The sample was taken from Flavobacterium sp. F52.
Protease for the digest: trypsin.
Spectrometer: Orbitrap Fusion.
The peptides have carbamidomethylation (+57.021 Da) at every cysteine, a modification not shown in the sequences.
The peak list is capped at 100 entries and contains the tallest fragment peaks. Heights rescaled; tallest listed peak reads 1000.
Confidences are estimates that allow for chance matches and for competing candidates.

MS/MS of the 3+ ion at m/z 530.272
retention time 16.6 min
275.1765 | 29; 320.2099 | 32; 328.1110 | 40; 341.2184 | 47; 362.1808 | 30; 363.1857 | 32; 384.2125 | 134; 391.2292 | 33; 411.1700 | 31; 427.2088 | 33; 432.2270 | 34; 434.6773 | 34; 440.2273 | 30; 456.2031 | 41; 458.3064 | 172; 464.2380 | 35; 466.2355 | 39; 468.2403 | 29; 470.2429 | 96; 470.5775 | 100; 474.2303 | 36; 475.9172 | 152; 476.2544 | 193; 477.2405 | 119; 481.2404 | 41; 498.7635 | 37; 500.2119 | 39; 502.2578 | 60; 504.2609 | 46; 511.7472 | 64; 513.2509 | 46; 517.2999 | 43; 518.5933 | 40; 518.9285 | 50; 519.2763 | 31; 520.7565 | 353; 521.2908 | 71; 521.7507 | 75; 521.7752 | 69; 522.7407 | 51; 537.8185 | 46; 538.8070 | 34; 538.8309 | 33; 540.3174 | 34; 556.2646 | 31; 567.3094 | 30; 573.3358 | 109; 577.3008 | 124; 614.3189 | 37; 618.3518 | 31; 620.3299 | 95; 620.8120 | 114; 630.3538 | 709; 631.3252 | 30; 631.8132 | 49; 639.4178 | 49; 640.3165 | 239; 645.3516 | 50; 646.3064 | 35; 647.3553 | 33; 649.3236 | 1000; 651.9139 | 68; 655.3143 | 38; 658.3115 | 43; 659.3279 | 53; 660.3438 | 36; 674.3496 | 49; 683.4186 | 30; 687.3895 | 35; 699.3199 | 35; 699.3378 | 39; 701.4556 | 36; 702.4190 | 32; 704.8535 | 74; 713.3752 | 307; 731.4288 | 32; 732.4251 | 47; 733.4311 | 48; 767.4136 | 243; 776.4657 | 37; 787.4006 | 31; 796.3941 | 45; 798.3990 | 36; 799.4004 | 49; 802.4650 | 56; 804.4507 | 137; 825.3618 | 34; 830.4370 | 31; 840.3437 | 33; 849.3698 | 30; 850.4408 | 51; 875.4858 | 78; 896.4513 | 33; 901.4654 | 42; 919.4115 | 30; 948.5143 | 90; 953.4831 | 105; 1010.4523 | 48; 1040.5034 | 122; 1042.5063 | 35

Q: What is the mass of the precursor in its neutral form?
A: 1587.794 Da, found by subtracting 1.00728 from the m/z and multiplying the difference by 3.

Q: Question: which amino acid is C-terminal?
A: Arginine, i.e. R.

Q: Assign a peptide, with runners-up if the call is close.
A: YKGSLSGEHGDGILR
Probability correct: 0.99

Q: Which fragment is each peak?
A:
ion	m/z
y7²⁺	384.2125
y8-NH3²⁺	440.2273
y4	458.3064
y9-H2O²⁺	468.2403
y14³⁺	475.9172
y14³⁺ iso1	476.2544
y9²⁺	477.2405
y10-H2O²⁺	511.7472
y10²⁺	520.7565
y5	573.3358
y11²⁺	577.3008
y12²⁺	620.8120
y6	630.3538
y13-H2O²⁺	640.3165
y13²⁺	649.3236
b14-NH3²⁺	699.3378
y14-NH3²⁺	704.8535
y14²⁺	713.3752
y7	767.4136
y8	896.4513
y9	953.4831
y10	1040.5034